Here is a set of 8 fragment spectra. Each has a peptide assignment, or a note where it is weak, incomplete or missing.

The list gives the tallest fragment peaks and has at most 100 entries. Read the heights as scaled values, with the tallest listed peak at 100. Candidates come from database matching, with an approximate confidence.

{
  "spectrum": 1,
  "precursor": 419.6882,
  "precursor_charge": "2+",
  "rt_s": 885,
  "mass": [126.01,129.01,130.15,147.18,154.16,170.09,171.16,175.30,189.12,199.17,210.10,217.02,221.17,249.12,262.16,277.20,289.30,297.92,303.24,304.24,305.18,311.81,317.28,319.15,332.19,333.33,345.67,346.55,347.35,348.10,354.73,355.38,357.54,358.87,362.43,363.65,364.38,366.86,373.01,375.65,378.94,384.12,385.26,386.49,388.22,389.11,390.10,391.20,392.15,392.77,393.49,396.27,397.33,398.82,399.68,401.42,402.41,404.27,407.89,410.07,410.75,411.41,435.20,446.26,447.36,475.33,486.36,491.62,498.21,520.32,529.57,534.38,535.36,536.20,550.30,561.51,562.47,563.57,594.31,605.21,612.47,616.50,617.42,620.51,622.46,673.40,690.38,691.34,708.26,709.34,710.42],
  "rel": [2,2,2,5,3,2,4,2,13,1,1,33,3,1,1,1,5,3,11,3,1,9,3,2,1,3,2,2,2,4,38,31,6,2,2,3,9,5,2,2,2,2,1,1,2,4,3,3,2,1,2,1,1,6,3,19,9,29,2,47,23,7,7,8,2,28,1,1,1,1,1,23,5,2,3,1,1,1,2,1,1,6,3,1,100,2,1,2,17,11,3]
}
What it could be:
- SEFAN[Deamidated]NR 0.90
- SEFANN[Deamidated]R 0.05
Positional isomers that this scan does not fully resolve.
Molecular formula: C34H51N11O14
Fragment ions (first sequence): 289.30 y2+, 404.27 y3+, 475.33 y4+, 622.46 y5+, 311.81 y5++, 217.02 b2+, 364.38 b3+, 435.20 b4+, 550.30 b5+, 189.12 a2+, 410.75 prec-H2O++

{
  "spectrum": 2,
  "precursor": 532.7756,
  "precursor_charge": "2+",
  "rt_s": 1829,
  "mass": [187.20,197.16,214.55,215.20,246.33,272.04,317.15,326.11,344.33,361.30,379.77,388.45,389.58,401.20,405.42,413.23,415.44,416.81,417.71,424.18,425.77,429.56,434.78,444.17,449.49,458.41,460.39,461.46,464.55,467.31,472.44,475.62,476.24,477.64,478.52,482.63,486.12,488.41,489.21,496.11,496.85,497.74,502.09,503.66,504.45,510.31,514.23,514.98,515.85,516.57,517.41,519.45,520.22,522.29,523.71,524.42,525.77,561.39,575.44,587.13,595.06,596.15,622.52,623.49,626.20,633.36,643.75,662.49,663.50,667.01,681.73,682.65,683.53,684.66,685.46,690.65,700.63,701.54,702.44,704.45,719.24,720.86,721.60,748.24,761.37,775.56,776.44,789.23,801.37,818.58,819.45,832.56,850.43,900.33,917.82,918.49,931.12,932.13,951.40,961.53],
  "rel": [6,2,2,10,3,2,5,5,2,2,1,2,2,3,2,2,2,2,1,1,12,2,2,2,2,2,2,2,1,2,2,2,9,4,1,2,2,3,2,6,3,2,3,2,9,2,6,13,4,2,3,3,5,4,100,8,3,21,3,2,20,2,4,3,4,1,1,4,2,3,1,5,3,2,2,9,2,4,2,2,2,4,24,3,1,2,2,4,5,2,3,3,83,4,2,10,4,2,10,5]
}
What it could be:
- LTQ[Deamidated]C[Carbamidomethyl]PFAVK 0.99
Molecular formula: C48H77N11O14S
Fragment ions: 246.33 y2+, 317.15 y3+, 561.39 y5+, 721.60 y6+, 850.43 y7+, 425.77 y7++, 951.40 y8+, 215.20 b2+, 504.45 b4+, 748.24 b6+, 819.45 b7+, 918.49 b8+, 197.16 b2-H2O+, 801.37 b7-H2O+, 187.20 a2+, 476.24 y8++ or a4+, 523.71 prec-H2O++

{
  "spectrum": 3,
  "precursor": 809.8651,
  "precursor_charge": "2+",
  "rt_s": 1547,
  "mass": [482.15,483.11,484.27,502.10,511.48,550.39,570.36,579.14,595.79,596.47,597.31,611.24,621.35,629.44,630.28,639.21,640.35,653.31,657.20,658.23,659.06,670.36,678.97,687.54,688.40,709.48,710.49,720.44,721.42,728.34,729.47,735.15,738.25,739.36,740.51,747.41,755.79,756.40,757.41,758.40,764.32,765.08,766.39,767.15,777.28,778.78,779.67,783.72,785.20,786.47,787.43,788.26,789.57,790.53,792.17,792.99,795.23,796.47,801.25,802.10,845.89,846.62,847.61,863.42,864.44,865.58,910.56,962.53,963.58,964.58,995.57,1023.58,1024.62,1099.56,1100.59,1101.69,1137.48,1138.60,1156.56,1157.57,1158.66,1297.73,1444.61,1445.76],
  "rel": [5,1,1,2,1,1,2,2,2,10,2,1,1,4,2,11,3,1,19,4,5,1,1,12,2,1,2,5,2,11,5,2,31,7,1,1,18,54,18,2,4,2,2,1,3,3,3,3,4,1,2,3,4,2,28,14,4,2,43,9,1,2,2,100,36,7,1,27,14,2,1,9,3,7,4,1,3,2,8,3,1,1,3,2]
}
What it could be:
- SGTGC[Carbamidomethyl]GHVGPINC[Carbamidomethyl]FR 0.99
Molecular formula: C66H103N23O21S2
Fragment ions: 482.15 y3+, 596.47 y4+, 863.42 y7+, 962.53 y8+, 1099.56 y9+, 1156.56 y10+, 659.06 y11++, 687.54 y12++, 766.39 y14++, 657.20 b7+, 756.40 b8+, 1023.58 b11+, 1137.48 b12+, 1444.61 b14+, 639.21 b7-H2O+, 728.34 a8+, 738.25 y13++ or b8-H2O+, 801.25 prec-H2O++, 483.11 y3+ M+1, 597.31 y4+ M+1, 640.35 b7-H2O+ M+1, 658.23 b7+ M+1, 757.41 b8+ M+1, 864.44 y7+ M+1, 963.58 y8+ M+1, 1024.62 b11+ M+1, 1100.59 y9+ M+1, 1157.57 y10+ M+1, 1445.76 b14+ M+1

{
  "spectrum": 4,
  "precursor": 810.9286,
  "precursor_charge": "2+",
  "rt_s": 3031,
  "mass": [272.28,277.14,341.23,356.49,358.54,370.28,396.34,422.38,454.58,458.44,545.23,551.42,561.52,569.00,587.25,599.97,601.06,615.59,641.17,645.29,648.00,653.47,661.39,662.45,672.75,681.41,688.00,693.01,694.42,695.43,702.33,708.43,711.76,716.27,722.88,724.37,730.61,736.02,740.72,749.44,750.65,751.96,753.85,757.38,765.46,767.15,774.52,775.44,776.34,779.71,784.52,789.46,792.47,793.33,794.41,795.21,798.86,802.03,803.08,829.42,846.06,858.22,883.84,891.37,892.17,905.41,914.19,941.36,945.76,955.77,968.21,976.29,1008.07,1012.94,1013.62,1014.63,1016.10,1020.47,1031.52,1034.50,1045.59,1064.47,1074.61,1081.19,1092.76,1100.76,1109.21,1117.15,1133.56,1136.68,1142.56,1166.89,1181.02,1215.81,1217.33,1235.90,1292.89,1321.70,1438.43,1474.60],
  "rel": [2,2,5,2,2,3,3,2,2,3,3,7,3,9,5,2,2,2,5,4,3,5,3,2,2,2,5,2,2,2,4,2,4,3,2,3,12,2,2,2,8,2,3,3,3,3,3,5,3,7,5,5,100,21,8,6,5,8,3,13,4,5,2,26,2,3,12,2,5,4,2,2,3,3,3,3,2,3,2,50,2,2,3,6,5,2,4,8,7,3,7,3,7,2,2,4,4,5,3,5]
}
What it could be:
- DIASTIQ[Deamidated]VPSNSLFK 0.99
Molecular formula: C72H117N17O25
Fragment ions: 792.47 y7+, 891.37 y8+, 1020.47 y9+, 1133.56 y10+, 1321.70 y12+, 730.61 b7+, 829.42 b8+, 1013.62 b10+, 1474.60 b14+, 277.14 y2-NH3+, 775.44 y7-NH3+, 272.28 a3+, 802.03 prec-H2O++, 793.33 y7+ M+1, 892.17 y8+ M+1

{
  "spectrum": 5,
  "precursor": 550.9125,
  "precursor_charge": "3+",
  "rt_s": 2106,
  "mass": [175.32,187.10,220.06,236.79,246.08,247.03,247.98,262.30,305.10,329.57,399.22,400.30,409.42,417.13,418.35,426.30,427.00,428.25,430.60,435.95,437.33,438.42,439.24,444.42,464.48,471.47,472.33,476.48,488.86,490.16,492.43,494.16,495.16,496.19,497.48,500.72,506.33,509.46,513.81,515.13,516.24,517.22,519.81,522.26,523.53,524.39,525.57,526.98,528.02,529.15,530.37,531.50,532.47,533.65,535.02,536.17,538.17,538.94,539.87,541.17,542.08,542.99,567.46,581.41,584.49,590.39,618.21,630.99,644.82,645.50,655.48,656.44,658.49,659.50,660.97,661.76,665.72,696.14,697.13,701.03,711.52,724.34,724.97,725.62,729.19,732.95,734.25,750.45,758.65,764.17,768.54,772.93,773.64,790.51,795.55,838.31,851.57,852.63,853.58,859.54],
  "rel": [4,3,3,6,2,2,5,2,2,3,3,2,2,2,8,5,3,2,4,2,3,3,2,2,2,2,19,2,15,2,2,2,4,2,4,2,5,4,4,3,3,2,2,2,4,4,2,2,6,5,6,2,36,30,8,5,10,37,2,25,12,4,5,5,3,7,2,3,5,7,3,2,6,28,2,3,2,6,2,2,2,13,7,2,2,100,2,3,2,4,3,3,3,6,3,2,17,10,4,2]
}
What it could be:
- ADFGKPM[Oxidation]DDWPGE[Methyl]R 0.85
Molecular formula: C72H103N19O24S
Fragment ions: 472.33 y4+, 659.50 y11++, 732.95 y12++, 187.10 b2+

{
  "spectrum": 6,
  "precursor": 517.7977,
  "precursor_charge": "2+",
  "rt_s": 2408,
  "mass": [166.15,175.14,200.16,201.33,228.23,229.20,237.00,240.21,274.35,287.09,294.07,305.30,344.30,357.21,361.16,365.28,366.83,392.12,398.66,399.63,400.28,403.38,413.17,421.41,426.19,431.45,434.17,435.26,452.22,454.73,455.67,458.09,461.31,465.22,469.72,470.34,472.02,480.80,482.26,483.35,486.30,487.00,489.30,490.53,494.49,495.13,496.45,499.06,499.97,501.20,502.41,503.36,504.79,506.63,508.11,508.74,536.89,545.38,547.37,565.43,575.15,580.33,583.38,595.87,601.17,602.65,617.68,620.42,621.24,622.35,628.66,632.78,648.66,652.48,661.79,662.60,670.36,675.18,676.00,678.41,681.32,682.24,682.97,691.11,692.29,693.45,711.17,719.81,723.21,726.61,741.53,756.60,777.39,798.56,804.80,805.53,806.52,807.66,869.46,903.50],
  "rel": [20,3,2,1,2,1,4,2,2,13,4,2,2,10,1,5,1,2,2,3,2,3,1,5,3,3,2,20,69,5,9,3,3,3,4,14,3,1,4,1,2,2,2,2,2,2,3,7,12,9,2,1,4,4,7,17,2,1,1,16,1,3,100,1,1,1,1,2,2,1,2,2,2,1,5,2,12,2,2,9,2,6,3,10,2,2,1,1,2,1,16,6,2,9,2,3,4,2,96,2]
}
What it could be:
- KEVLLSAGAF 0.99
Molecular formula: C48H79N11O14
Fragment ions: 166.15 y1+, 294.07 y3+, 365.28 y4+, 452.22 y5+, 678.41 y7+, 777.39 y8+, 357.21 b3+, 470.34 b4+, 583.38 b5+, 670.36 b6+, 741.53 b7+, 798.56 b8+, 869.46 b9+, 434.17 y5-H2O+, 565.43 b5-H2O+ or y6+, 508.74 prec-H2O++

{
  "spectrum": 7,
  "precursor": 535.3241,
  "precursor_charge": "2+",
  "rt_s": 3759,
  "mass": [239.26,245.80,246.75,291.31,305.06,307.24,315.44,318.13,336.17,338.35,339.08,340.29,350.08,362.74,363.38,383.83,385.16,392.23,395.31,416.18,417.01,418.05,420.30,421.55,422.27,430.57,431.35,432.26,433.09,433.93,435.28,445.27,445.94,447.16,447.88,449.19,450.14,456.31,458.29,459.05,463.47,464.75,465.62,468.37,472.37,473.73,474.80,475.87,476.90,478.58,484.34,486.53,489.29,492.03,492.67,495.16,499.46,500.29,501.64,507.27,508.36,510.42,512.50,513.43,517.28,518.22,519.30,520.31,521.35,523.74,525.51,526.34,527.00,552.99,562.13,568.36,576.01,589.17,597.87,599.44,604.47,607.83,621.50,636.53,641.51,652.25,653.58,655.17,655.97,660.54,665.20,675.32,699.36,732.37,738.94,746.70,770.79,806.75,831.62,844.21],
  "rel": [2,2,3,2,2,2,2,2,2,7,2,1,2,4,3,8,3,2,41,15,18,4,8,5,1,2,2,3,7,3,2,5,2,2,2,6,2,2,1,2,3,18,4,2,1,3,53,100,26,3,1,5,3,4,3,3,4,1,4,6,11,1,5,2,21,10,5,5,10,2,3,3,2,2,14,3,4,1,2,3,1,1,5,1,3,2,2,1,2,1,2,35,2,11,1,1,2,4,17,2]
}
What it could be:
- [Formyl]-LPPIILGYR 0.90
Molecular formula: C52H84N12O12
Fragment ions: 338.35 y2+, 395.31 y3+, 508.36 y4+, 621.50 y5+, 831.62 y7+, 416.18 y7++, 464.75 y8++, 239.26 b2+, 336.17 b3+, 449.19 b4+, 675.32 b6+, 732.37 b7+, 431.35 b4-H2O+, 450.14 b4+ M+1

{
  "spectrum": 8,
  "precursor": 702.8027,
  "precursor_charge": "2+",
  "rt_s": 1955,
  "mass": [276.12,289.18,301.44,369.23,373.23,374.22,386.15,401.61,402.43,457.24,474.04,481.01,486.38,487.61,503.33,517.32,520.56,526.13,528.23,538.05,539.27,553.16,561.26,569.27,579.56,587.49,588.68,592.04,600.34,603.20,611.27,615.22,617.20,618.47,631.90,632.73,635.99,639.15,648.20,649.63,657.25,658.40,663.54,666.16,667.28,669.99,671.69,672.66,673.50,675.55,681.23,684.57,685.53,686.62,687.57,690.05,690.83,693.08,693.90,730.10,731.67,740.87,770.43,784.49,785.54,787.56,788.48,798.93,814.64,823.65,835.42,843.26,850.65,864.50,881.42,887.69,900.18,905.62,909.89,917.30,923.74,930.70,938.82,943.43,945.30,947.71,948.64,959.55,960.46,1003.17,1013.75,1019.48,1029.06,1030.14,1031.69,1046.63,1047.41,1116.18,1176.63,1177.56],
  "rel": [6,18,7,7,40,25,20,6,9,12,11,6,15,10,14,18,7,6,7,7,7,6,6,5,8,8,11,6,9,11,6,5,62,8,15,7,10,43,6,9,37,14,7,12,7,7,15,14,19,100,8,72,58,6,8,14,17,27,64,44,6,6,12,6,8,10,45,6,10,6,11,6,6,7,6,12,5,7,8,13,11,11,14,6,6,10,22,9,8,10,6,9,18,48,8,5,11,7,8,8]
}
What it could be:
- C[Carbamidomethyl]N[Ammonia-loss]QAC[Carbamidomethyl]IGTDLNR 0.40
- C[Carbamidomethyl]NQ[Ammonia-loss]AC[Carbamidomethyl]IGTDLNR 0.30
Positional isomers that this scan does not fully resolve.
Fragment ions (first sequence): 289.18 y2+, 402.43 y3+, 517.32 y4+, 618.47 y5+, 675.55 y6+, 788.48 y7+, 948.64 y8+, 1019.48 y9+, 386.15 b3+, 457.24 b4+, 617.20 b5+, 600.34 y5-H2O+, 369.23 b3-NH3+, 693.90 prec-H2O++

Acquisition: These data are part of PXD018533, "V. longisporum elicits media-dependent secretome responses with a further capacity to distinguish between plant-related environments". The biological material was derived from Verticillium longisporum. Conditions of this sample: strain: Vl43; material: culture supernatant (exoproteome); medium: simulated xylem medium; time: 4 days in test medium after 4 days pre-culture. Digestion: trypsin. Acquisition: CID on LTQ Orbitrap Velos. Fragments were measured at unit resolution, so match them within 0.5 m/z.